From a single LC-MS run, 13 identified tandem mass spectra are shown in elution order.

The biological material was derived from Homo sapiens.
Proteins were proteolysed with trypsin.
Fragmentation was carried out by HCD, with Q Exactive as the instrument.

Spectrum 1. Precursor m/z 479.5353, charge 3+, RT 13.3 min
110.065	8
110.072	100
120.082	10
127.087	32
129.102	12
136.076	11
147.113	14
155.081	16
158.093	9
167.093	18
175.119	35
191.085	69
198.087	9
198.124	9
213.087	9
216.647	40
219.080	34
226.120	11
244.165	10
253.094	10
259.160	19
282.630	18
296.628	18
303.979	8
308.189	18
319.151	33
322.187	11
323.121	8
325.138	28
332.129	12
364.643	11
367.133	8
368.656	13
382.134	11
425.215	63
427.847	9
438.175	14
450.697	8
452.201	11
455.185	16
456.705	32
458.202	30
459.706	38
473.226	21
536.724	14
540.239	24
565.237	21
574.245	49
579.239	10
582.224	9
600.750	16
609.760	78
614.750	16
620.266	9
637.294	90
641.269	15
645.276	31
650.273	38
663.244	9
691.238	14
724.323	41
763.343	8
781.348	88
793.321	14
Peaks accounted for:
110.072  imm(H)
637.294  y5
781.348  y7
609.760  y12^2
191.085  a2
425.215  y3
574.245  y11^2
724.323  y6
459.706  y8^2
175.119  y1
219.080  b2
319.151  y5^2
645.276  y13^2
458.202  parent-64^3
540.239  y4
565.237  y11-18^2
600.750  y12-18^2
455.185  b6-64
155.081  b2-64
536.724  y10-18^2
226.120  b3-64
136.076  imm(Y)
253.094  DH internal
213.087  PD internal
620.266  y5-17
158.093  y1-17
763.343  y7-18
367.133  GGDH internal
450.697  y8-18^2
Putative peptide: M(ox)AAGGDHGSPDSYR - 99%
Theoretical neutral mass: 1435.5786 Da

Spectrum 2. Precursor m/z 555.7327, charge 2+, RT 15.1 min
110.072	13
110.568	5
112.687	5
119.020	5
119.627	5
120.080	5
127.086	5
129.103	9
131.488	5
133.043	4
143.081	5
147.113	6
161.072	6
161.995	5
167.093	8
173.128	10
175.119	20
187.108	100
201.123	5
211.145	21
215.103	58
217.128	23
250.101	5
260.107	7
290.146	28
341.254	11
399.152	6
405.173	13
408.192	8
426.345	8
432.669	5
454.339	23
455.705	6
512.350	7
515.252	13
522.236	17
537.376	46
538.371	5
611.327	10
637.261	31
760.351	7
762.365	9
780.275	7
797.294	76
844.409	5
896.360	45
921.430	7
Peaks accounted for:
187.108  a2
797.294  y6
215.103  b2
896.360  y7
637.261  y5
522.236  y4
129.103  y1-18
408.192  y3
780.275  y6-17
260.107  VC(cam) internal
399.152  y6^2
147.113  y1
133.043  imm(C(cam))
Putative peptide: DVVC(cam)DNC(cam)TK - 99%
Theoretical neutral mass: 1109.4481 Da

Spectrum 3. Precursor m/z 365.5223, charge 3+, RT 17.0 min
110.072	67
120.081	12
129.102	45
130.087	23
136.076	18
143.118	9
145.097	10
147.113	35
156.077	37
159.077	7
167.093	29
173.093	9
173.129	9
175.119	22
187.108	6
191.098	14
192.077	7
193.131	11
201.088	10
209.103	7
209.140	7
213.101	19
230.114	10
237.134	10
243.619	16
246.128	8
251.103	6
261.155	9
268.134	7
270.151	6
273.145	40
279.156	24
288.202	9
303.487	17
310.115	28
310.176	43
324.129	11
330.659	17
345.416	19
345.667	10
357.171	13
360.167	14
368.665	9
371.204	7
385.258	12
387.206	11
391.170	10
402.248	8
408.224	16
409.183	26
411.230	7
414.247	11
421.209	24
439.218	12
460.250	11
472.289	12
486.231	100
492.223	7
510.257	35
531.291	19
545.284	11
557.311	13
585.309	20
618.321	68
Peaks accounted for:
486.231  b4
129.102  y1-18
310.176  y2
510.257  y4
147.113  y1
421.209  y3-18
130.087  y1-17
136.076  imm(Y)
243.619  b4^2
439.218  y3
371.204  b3
Putative peptide: VRDDVAEYK - 99%
Theoretical neutral mass: 1093.5404 Da

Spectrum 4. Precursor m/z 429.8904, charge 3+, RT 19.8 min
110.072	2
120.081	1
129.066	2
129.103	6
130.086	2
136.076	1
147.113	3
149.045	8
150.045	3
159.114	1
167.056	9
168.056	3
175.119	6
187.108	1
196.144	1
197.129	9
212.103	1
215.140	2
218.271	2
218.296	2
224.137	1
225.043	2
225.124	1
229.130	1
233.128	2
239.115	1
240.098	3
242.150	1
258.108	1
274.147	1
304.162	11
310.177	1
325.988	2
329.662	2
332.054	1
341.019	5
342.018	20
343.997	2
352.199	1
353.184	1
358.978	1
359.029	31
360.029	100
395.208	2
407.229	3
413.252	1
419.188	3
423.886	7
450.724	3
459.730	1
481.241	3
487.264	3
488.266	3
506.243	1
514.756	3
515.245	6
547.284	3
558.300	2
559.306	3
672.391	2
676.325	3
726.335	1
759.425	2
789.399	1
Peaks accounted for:
304.162  y2
423.886  parent-18^3
175.119  y1
515.245  y8-17^2
419.188  y3
547.284  y4
514.756  y8-18^2
481.241  b4-18
676.325  y5
450.724  y7-18^2
329.662  y5-18^2
395.208  y6^2
225.124  b2-17
353.184  b3-17
274.147  y4^2
352.199  b3-18
459.730  y7^2
224.137  b2-18
242.150  b2
Putative peptide: QLQELEKDER - 99%
Theoretical neutral mass: 1286.6466 Da

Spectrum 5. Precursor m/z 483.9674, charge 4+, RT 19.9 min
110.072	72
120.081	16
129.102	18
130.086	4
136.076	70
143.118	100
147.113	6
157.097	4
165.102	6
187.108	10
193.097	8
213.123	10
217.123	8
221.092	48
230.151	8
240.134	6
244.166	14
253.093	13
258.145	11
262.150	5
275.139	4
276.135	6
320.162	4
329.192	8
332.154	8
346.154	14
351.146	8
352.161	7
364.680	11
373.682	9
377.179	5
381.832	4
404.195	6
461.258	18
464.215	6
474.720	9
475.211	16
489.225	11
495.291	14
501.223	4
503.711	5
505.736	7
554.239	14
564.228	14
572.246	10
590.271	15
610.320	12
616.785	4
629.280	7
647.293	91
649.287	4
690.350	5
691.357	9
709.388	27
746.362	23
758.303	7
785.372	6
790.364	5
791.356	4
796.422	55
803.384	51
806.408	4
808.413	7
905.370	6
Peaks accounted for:
110.072  imm(H)
129.102  y1-18
120.081  imm(F)
346.154  b6^2
244.166  y2
554.239  b5
564.228  y4
253.093  b2
572.246  y9^2
351.146  y5^2
352.161  b3
505.736  b9-18^2
758.303  y6
464.215  b8^2
147.113  y1
404.195  y3
905.370  y7
790.364  b7
503.711  y8^2
381.832  y9^3
130.086  y1-17
616.785  b11^2
791.356  y13^2
Putative peptide: HDVMAHVHTFGHC(cam)C(cam)PK - 99%
Theoretical neutral mass: 1931.8342 Da
Likely also present: YGVGTC(cam)GPR/2 at m/z 483.73, with b2 221.092, b3 320.162, y3 329.192, b4 377.179, y4 489.225, y5 590.271, y6 647.293, y7 746.362, y8 803.384

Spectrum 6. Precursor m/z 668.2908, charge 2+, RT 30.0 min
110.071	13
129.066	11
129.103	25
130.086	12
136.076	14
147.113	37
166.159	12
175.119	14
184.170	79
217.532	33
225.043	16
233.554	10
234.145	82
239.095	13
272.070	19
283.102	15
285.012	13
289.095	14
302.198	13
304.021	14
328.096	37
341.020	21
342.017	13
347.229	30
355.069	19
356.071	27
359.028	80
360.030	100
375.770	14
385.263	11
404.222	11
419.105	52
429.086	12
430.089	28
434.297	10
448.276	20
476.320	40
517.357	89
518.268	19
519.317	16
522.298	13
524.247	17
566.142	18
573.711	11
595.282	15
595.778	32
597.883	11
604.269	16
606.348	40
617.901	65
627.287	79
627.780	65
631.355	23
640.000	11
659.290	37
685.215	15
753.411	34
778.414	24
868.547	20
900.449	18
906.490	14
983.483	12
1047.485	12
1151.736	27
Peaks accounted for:
234.145  y2
419.105  b3-17
606.348  y6
659.290  parent-18^2
147.113  y1
753.411  y7
347.229  y3
129.103  y1-18
448.276  y4
272.070  b2-17
566.142  b4-17
900.449  y8
524.247  y9^2
604.269  y10^2
519.317  y5
289.095  b2
983.483  y9-64
1047.485  y9
130.086  y1-17
Putative peptide: QC(cam)M(ox)M(ox)FSATLSK - 99%
Theoretical neutral mass: 1334.5669 Da

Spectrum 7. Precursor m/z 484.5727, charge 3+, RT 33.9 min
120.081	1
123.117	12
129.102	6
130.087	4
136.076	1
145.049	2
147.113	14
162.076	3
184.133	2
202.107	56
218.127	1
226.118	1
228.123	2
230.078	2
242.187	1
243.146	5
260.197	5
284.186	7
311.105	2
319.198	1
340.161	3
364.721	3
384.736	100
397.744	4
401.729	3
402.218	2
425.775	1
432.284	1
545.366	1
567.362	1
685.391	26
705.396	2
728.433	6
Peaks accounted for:
147.113  y1
129.102  y1-18
130.087  y1-17
401.729  y7^2
705.396  y6
311.105  b2
545.366  y5
319.198  y3
432.284  y4
136.076  imm(Y)
Putative peptide: YM(ox)PQNPC(cam)IIATK - 90%
Theoretical neutral mass: 1450.6949 Da

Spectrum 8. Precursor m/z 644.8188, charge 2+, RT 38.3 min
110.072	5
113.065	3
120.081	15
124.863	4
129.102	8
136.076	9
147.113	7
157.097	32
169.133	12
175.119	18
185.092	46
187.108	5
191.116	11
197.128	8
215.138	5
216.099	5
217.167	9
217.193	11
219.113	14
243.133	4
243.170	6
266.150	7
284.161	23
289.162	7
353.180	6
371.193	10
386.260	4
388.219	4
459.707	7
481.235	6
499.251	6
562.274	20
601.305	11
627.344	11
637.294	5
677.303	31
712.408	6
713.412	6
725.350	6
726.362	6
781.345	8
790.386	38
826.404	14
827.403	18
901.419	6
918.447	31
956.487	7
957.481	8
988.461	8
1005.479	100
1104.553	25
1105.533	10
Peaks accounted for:
1005.479  y8
185.092  b2
790.386  y6
157.097  a2
918.447  y7
677.303  y5
1104.553  y9
284.161  b3
562.274  y4
175.119  y1
169.133  PV-28 internal
601.305  y10^2
371.193  b4
988.461  y8-17
197.128  PV internal
289.162  y2
266.150  b3-18
499.251  b5
901.419  y7-17
353.180  b4-18
216.099  SQ internal
187.108  VS internal
Putative peptide: SPVSQLDC(cam)LNR - 99%
Theoretical neutral mass: 1287.6241 Da

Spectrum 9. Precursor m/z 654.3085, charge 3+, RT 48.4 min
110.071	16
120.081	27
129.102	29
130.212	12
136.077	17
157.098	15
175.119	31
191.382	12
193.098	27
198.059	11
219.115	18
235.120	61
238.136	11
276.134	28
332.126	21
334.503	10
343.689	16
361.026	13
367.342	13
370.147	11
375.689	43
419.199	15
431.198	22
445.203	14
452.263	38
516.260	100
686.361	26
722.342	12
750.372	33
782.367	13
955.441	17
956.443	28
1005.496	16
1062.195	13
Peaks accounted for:
516.260  y4
235.120  PH internal
375.689  y6^2
452.263  y4-64
750.372  y6
175.119  y1
276.134  FGA internal
120.081  imm(F)
431.198  b4
332.126  b3
1005.496  y9-64
110.071  imm(H)
343.689  y6-64^2
157.098  a2
722.342  y13^2
Putative peptide: SPM(ox)VSFGAVGFDPHPPM(ox)R - 90%
Theoretical neutral mass: 1959.8971 Da

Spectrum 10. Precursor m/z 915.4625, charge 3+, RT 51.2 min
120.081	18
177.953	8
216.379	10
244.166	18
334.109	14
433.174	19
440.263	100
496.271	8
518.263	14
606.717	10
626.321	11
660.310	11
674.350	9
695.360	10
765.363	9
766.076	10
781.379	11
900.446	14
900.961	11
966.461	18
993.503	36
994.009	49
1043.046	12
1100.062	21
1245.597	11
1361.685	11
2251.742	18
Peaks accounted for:
440.263  y4
994.009  b21-17^2
993.503  y21^2
1100.062  y23^2
433.174  b4
966.461  y10
334.109  GEM(ox) internal
900.446  y19^2
1043.046  y22^2
660.310  b6
626.321  y6
1245.597  y13
Putative peptide: VGEM(ox)INVSVSGPSLLAAHGAPDADPAPR - 90%
Theoretical neutral mass: 2743.3599 Da

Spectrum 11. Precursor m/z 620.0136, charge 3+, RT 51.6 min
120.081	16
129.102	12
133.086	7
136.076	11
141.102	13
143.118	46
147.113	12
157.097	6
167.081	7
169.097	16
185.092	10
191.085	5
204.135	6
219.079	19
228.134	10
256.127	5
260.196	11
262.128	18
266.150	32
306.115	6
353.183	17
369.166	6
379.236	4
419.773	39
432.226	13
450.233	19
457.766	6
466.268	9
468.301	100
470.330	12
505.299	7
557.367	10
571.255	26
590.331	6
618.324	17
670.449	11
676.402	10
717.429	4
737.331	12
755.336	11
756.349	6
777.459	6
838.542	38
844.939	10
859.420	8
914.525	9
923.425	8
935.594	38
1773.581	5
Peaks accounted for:
468.301  y9^2
419.773  y8^2
935.594  y9
838.542  y8
266.150  PPA internal
571.255  b6
219.079  b2
450.233  PPAPS internal
353.183  ASPP internal
169.097  PA internal
141.102  PA-28 internal
737.331  b8-18
470.330  y4
129.102  y1-18
147.113  y1
260.196  y2
755.336  b8
670.449  y6
185.092  SP internal
557.367  y5
466.268  PPAIS internal
923.425  b10
167.081  SP-18 internal
306.115  b3
157.097  SP-28 internal
191.085  a2
256.127  ASP internal
379.236  PPAI internal
Putative peptide: M(ox)ASPPAPSPAPPAISPIIK - 99%
Theoretical neutral mass: 1857.0070 Da

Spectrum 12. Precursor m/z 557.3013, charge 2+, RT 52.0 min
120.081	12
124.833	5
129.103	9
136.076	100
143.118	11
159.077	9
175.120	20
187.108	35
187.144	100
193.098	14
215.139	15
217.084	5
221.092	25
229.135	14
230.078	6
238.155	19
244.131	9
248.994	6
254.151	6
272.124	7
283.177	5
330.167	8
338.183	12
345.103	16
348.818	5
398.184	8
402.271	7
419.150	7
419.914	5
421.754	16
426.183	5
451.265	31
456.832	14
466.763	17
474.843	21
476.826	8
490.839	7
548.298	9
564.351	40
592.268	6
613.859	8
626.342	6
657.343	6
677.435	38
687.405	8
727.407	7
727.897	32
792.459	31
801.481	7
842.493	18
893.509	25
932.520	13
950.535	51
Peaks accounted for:
136.076  imm(Y)
950.535  y8
564.351  y4
677.435  y5
451.265  y3
792.459  y6
221.092  b2
893.509  y7
175.120  y1
466.763  y8-18^2
193.098  a2
932.520  y8-18
338.183  y2
548.298  parent-18^2
159.077  GT internal
330.167  TDL internal
217.084  TD internal
Putative peptide: YGTDLLLYR - 99%
Theoretical neutral mass: 1112.5866 Da

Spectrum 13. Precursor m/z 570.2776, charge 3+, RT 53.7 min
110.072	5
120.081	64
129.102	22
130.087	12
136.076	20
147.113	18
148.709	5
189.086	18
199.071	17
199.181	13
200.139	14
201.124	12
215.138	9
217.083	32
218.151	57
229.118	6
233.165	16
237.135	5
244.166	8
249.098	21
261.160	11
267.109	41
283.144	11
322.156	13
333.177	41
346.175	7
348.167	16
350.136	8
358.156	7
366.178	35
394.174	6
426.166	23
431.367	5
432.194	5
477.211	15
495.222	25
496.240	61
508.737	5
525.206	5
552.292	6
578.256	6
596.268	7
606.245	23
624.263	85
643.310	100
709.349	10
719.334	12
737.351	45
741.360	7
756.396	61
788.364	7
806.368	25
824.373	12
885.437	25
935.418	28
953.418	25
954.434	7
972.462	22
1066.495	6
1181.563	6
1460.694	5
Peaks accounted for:
643.310  y5
624.263  b5
120.081  imm(F)
496.240  y4
756.396  y6
218.151  y2
737.351  b6
267.109  b2
333.177  y3
366.178  b3
217.083  SE internal
935.418  b8-18
806.368  b7-18
885.437  y7
953.418  b8
495.222  b4
606.245  b5-18
426.166  FYD internal
129.102  y1-18
972.462  y8
249.098  b2-18
136.076  imm(Y)
189.086  SE-28 internal
147.113  y1
199.071  SE-18 internal
233.165  LF-28 internal
348.167  b3-18
477.211  b8^2
200.139  y2-18
322.156  y5^2
201.124  y2-17
824.373  b7
719.334  b6-18
130.087  y1-17
261.160  LF internal
709.349  a6
350.136  YDA internal
596.268  a5
229.118  VE internal
1066.495  b9
110.072  imm(H)
237.135  HV internal
Putative peptide: EHVEEISELFYDAK - 99%
Theoretical neutral mass: 1707.7992 Da